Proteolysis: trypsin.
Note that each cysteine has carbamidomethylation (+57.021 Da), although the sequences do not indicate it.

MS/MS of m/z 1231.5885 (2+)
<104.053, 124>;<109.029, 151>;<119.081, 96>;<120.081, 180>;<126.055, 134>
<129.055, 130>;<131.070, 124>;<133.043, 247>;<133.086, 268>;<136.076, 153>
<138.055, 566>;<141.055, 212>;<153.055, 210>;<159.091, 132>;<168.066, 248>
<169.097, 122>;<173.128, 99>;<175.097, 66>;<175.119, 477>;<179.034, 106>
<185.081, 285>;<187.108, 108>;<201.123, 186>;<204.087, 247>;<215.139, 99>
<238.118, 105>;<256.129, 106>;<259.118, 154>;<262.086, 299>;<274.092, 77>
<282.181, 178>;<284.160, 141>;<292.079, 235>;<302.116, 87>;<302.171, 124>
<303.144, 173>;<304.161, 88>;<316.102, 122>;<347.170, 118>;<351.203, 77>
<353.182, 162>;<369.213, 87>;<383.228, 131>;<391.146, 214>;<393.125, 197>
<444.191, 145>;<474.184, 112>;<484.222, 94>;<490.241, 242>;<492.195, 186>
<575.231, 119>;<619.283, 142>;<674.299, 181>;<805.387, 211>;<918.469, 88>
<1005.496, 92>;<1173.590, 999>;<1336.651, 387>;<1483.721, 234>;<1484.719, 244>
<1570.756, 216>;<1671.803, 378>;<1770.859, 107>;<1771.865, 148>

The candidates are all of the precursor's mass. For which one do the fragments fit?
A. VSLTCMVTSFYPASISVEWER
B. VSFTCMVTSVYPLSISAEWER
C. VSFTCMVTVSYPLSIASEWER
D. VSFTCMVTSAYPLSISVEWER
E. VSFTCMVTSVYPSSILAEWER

Which one? A, VSLTCMVTSFYPASISVEWER. Ion types: b and y; matched: 14 for A, 5 for B, 5 for C, 8 for D and 5 for E.

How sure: high
Peak identities:
104.053 Imm-M
120.081 Imm-F
133.043 Imm-C(cam)
136.076 Imm-Y
159.091 Imm-W
169.097 b2-H2O+
173.128 SL-CO internal
175.119 y1+
187.108 b2+
201.123 SL internal
215.139 LT internal
238.118 PAS-H2O internal
256.129 PAS internal
262.086 TC internal
282.181 b3-H2O+
284.160 SLT-H2O internal
292.079 CM internal
302.171 SLT internal
304.161 y2+
369.213 PASI internal
383.228 b4-H2O+
391.146 CMV internal
393.125 TCM internal
490.241 y3+
492.195 TCMV internal
619.283 y4+
674.299 b6-H2O+
805.387 y6+
918.469 y7+
1005.496 y8+
1173.590 y10+
1336.651 y11+
1483.721 y12+
1484.719 y12+ isotope
1570.756 y13+
1671.803 y14+
1770.859 y15+
1771.865 y15+ isotope